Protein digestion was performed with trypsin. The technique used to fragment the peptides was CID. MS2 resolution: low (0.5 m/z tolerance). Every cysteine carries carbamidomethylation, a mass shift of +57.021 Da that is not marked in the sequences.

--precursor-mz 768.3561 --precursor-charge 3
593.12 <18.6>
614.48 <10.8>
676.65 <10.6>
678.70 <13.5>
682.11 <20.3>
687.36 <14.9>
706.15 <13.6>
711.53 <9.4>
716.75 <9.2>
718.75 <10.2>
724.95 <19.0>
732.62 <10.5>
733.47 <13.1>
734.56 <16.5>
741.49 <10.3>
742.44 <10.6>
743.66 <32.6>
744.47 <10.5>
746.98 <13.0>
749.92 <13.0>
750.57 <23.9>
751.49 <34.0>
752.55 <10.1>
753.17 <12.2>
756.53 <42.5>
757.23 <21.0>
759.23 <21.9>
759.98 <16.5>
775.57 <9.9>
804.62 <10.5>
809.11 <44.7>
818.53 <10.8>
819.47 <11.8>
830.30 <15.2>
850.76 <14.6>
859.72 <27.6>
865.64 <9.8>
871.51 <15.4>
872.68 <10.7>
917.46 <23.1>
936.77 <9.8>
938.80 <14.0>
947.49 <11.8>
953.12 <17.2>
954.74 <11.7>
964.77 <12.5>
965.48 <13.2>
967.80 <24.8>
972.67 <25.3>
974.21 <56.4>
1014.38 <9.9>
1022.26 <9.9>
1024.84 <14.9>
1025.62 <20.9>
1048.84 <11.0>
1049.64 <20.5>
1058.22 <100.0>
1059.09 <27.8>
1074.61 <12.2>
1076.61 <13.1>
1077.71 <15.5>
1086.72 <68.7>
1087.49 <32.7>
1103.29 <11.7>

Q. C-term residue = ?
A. Leucine or isoleucine, written L/I.

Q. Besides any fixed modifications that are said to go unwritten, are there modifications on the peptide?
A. No, none to report.

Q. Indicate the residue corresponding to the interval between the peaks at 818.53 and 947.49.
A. With a residue mass of 129.04, glutamate (E) matches the gap of 128.96.

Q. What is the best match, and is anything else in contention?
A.
1. EEGVVKLDEEVEEMTDNPAGL (near certain)

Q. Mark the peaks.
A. b11(2+) 614.48 | y7 687.36 | b13(2+) 743.66 | b14(2+) 809.11 | y8 818.53 | y9 947.49 | b17(2+) 974.21 | b19(2+) 1058.22 | b20(2+) 1086.72

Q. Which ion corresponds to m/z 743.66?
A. Peak m/z 743.66 -> b13(2+): the first 13 residues (EEGVVKLDEEVEE), charge 2+.

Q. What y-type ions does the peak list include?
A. y7, y8 and y9.